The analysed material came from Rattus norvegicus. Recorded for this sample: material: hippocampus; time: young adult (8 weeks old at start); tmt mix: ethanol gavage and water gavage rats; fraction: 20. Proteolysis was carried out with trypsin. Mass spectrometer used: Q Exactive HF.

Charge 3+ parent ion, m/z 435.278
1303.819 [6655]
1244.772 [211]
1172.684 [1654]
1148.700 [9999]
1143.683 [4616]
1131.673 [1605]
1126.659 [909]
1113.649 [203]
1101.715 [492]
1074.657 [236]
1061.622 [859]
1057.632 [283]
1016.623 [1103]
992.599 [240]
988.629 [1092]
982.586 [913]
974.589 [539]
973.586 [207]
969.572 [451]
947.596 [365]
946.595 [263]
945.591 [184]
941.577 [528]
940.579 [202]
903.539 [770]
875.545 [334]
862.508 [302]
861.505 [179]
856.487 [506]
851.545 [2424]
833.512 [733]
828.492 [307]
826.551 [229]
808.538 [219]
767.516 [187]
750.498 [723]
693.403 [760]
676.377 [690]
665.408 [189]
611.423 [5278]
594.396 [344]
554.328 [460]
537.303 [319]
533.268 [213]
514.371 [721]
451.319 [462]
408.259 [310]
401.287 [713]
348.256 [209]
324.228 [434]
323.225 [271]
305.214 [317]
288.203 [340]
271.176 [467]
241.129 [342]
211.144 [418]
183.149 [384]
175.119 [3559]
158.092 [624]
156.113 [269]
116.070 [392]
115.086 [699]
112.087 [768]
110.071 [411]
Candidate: [TMTpro]-MTRPLLLR (very high)
Modified residues: a TMTpro tag on the N-terminus
Formula: C52[13C]7H107N15[15N]2O13S
Backbone bonds with an ion: 6 of 7
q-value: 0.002
What each peak is:
m/z 112.087: immonium R-NH3
m/z 158.092: y_1-NH3
m/z 175.119: y_1
m/z 271.176: y_2-NH3
m/z 288.203: y_2
m/z 305.214: intact tag
m/z 324.228: int(PLL)
m/z 401.287: y_3
m/z 408.259: a_1
m/z 514.371: y_4
m/z 537.303: b_2
m/z 594.396: y_5-NH3
m/z 611.423: y_5
m/z 665.408: a_3
m/z 676.377: b_3-NH3
m/z 693.403: b_3
m/z 750.498: y_6-NH3
m/z 851.545: y_7-NH3
m/z 875.545: a_5
m/z 903.539: b_5
m/z 988.629: a_6
m/z 1016.623: b_6
m/z 1303.819: precursor